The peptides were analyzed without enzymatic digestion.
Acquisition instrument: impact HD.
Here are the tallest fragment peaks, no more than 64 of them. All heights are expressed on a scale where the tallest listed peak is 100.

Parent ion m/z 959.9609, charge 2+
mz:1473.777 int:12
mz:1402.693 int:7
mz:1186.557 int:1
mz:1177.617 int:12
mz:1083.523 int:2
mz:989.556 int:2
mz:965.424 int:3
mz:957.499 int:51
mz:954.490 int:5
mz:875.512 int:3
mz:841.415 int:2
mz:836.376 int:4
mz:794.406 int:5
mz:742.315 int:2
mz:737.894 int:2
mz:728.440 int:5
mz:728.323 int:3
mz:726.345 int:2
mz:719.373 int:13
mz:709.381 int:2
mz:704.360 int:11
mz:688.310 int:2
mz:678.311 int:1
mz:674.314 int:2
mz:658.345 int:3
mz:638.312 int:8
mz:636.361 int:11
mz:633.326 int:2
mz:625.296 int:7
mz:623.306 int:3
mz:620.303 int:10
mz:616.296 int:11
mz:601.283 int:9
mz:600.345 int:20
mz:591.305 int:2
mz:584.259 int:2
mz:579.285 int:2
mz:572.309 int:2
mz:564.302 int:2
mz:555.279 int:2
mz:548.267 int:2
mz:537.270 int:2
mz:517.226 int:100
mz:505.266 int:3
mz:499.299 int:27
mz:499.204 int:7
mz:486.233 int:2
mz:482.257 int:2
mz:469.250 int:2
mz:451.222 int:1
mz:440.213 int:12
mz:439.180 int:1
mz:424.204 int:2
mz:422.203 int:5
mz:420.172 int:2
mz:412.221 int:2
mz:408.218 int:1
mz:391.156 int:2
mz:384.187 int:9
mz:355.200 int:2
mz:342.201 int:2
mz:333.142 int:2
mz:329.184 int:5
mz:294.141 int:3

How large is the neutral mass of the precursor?
First m/z − 1.00728, then × 2: 1917.907 Da.

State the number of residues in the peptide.
It contains 17 residues.

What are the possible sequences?
YLADKSYIEGYVPSQAD
How sure: very strong, 99%

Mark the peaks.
{"333.142": "y3", "420.172": "y4", "517.226": "y5", "616.296": "y6", "836.376": "y8", "965.424": "y9", "591.305": "b5", "841.415": "b7", "954.490": "b8", "1083.523": "b9", "1402.693": "b12", "384.187": "int. PSQA", "412.221": "int. VPSQ"}

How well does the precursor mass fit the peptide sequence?
The deviation from the calculated m/z of 959.9571 is +4.0 ppm.